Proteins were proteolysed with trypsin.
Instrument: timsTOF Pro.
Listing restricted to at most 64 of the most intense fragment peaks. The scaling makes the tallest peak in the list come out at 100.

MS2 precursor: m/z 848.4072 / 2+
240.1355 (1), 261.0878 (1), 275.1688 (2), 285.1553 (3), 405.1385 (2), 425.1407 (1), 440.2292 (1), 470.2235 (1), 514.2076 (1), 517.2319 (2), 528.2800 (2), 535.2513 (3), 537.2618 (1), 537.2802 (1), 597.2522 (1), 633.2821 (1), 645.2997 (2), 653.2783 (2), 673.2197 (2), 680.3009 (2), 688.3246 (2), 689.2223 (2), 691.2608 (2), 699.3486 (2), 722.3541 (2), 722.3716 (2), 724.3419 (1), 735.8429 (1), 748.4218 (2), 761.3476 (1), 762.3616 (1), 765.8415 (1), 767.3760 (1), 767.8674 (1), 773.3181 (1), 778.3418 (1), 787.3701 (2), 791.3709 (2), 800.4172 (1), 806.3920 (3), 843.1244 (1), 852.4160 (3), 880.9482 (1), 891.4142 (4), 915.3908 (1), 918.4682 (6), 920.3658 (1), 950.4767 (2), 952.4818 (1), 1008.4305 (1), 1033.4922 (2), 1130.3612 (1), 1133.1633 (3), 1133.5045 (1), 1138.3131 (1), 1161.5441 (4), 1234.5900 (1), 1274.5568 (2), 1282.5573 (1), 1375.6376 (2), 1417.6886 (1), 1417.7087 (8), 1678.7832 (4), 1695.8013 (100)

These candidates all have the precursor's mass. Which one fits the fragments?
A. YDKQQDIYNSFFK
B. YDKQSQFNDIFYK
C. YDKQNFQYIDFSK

Best fit: A

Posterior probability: 0.99
Ions assigned: 528.2800 [y4+] | 918.4682 [y7+ +IYN] | 1033.4922 [y8+ +D] | 1161.5441 [y9+ +Q] | 645.2997 [y10++ +Q] | 1417.7087 [y11+ +K] | 535.2513 [b4+] | 778.3418 [b6+ +QD] | 891.4142 [b7+ +I] | 787.3701 [y6-H2O+] | 261.0878 [b2-H2O+] | 517.2319 [b4-H2O+] | 1695.8013 [precursor+]